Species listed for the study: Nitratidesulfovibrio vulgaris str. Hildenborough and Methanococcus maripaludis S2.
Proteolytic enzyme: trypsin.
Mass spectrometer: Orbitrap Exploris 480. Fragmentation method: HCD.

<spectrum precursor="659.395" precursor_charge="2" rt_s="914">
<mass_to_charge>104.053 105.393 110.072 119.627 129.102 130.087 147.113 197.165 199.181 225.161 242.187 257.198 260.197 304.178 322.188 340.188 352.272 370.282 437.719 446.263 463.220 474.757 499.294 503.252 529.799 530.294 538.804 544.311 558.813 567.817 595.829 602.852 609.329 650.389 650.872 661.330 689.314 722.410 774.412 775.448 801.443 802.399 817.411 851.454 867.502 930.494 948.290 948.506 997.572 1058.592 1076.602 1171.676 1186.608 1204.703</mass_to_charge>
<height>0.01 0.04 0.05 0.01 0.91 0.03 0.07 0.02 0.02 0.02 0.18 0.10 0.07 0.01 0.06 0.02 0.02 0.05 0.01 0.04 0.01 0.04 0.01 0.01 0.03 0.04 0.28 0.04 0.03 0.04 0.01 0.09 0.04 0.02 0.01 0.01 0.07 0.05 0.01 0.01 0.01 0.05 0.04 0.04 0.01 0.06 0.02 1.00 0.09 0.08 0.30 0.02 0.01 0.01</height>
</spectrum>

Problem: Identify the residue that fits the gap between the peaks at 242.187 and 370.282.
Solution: That is a gap of 128.095, so it matches lysine (K) (residue mass 128.095).

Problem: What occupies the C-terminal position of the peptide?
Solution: It is lysine (K).

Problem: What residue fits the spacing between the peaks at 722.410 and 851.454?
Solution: That is a gap of 129.044, so it matches glutamate (E) (residue mass 129.043).

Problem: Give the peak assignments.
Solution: 129.102 y1-18; 130.087 y1-17; 147.113 y1; 225.161 b2-17; 242.187 b2; 257.198 internal KK; 260.197 y2; 340.188 internal PEL; 352.272 b3-18; 370.282 b3; 446.263 y4; 463.220 internal ELYG; 474.757 y8(2+); 503.252 internal PELY; 529.799 b9(2+); 530.294 y9-17(2+); 538.804 y9(2+); 602.852 y10(2+); 609.329 y5; 650.389 precursor-18(2+); 689.314 internal PELYGE; 722.410 y6; 851.454 y7; 930.494 y8-18; 948.506 y8; 1058.592 b9; 1076.602 y9; 1171.676 b10; 1204.703 y10

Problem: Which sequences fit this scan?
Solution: IKKPELYGEIK (confidence 99%)
Probable second peptide in the scan: AIHPVTGVPGGVSK/2 at m/z 659.88, with 322.188 b3; 544.311 y6; 775.448 b8; 997.572 y11